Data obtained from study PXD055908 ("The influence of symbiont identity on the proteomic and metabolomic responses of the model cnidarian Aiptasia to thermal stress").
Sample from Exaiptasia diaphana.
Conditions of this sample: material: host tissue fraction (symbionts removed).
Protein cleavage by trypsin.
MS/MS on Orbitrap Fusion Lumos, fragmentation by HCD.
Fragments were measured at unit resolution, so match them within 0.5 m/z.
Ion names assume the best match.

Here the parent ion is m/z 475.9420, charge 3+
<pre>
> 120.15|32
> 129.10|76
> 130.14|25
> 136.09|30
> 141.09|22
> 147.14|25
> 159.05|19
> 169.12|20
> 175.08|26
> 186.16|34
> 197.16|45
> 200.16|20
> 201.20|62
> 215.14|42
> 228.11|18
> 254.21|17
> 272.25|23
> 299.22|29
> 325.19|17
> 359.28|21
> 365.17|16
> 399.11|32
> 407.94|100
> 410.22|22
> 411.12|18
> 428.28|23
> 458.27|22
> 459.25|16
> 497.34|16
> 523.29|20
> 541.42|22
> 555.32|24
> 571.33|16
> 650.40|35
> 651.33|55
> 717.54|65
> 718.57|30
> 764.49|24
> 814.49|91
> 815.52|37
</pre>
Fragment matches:
129.10 y1-H2O
147.14 y1
215.14 a2
272.25 y7+++
359.28 y6++
407.94 y7++
410.22 b4-H2O
428.28 b4
523.29 b5-H2O
541.42 b5
717.54 y6
718.57 y6 M+1
814.49 y7
815.52 y7 M+1
Sequence: EIANLAPPTMKIK (prob. 99%)
Modified residues: none
Formula: C64H112N16O18S
Mass error: -1.4 ppm
Cleavages seen: 5 of 12
From protein: Actin (A0A913Y8A7)
Location: 317-329
Organism: Exaiptasia diaphana
Neutral mass: 1424.804 Da
Residues the ladder does not order: E1-N4, P8-I12